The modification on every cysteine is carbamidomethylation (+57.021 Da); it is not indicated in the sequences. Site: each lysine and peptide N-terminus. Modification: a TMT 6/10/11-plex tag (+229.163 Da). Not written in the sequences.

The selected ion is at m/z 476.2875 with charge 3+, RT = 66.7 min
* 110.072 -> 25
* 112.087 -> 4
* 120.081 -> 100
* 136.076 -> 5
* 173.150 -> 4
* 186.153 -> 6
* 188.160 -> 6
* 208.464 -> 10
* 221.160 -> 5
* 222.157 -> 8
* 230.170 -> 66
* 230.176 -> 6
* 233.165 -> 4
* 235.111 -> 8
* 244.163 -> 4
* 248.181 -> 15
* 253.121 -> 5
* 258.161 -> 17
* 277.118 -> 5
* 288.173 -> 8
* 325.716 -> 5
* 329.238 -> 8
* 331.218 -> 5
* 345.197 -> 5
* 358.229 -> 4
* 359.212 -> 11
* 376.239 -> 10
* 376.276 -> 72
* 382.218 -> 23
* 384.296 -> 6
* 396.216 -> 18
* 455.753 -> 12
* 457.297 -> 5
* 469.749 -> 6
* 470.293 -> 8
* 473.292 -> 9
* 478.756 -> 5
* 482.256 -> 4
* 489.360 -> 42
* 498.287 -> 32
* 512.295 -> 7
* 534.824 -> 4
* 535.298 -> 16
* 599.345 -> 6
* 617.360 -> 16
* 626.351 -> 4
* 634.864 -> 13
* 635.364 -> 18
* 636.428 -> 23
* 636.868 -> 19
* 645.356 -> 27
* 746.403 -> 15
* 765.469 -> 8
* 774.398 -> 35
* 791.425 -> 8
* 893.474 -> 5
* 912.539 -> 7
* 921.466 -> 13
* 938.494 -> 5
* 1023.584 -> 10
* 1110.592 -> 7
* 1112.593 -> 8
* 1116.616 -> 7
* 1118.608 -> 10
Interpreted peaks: 120.08 is imm. F, 376.28 is y1, 230.17 is intact tag, 489.36 is y2, 774.40 is b4-NH3, 498.29 is b2-NH3, 645.36 is b3-NH3, 636.43 is y3, 396.22 is b4(2+), 258.16 is b2(2+), 921.47 is b5-NH3, 359.21 is b1, 791.43 is b4, 765.47 is y4, 912.54 is y5, 469.75 is b5(2+), 277.12 is int. FE, 938.49 is b5, 331.22 is a1, 112.09 is imm. R-NH3, 534.82 is y6(2+)
Proposed sequence: ERFEFLK
Probability correct: 0.99
Monoisotopic mass: 1425.8386 Da | Error: +1.5 ppm | Backbone bonds with an ion: 6 of 6 | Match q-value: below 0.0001 | Measured neutral mass: 1425.841 Da | Residues the ladder does not order: none

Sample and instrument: This sample is of Homo sapiens origin. Experimental condition: run type: fraction series; material: cells; fraction: 6. Peptides were generated by digestion with trypsin. Spectra from Q Exactive HF, fragmentation method HCD.